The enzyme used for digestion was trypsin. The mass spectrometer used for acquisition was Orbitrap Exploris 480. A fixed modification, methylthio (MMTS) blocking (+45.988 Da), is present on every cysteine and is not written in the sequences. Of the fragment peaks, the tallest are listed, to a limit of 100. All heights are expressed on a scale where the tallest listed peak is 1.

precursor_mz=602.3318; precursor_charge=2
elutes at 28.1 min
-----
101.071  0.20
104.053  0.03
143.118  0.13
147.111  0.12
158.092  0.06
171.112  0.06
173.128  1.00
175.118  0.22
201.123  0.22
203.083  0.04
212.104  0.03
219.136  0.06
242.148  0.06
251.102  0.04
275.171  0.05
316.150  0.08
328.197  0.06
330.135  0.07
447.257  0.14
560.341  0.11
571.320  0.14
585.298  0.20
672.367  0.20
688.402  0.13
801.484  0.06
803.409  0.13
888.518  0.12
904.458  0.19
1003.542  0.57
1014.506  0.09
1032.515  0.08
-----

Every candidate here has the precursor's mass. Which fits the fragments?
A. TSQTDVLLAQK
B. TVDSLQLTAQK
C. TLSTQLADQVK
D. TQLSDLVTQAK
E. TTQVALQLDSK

It is B, TVDSLQLTAQK. The matched b and y ions number 2 for A, 10 for B, 1 for C, 2 for D and 1 for E.

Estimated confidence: almost certain
Assigned peaks:
173.128: a2
1003.542: y9
201.123: b2
101.071: imm(Q)
447.257: y4
688.402: y6
888.518: y8
147.111: y1
560.341: y5
316.150: b3
242.148: LQ internal
328.197: y3-H2O
801.484: y7
275.171: y2